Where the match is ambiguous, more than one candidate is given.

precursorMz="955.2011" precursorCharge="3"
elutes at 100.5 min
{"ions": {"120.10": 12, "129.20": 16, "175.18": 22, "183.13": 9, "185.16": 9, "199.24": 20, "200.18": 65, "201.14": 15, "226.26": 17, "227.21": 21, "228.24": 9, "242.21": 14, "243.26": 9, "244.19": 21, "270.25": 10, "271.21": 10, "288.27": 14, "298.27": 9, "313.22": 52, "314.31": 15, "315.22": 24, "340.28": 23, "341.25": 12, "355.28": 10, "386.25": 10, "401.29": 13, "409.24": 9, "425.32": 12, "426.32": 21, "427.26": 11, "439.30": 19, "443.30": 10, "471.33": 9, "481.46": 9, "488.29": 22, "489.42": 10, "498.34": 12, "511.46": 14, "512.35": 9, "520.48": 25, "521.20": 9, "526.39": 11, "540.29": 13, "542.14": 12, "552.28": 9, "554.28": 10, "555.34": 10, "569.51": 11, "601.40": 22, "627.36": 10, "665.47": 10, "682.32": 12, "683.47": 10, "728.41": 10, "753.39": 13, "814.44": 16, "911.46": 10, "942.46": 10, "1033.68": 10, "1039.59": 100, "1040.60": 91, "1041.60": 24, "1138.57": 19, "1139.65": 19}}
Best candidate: AQILQQAGTSVLSQANQVPQTVLSLLR [99%]
Chemical formula: C124H215N37O40 | Explained intensity: 28% | Cleavages seen: 11 of 26 | Observed mass: 2862.581 Da | Order not fixed by the main ion series: A1-Q2, Q6-A7, G8-T9, S10-V22
Identified fragments: 175.18 -> y1 +R | 288.27 -> y2 +L | 401.29 -> y3 +L | 488.29 -> y4 +S | 601.40 -> y5 +L | 200.18 -> b2 +AQ | 313.22 -> b3 +I | 426.32 -> b4 +L | 554.28 -> b5 +Q | 753.39 -> b7 +QA | 911.46 -> b9 +GT | 270.25 -> y2-H2O | 471.33 -> y4-NH3 | 183.13 -> b2-NH3 | 409.24 -> b4-NH3 | 526.39 -> a5

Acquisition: The peptides result from digestion with trypsin. What were the spectra measured on? Orbitrap Fusion Lumos. Fragment masses are of low resolution, good to about 0.5 m/z.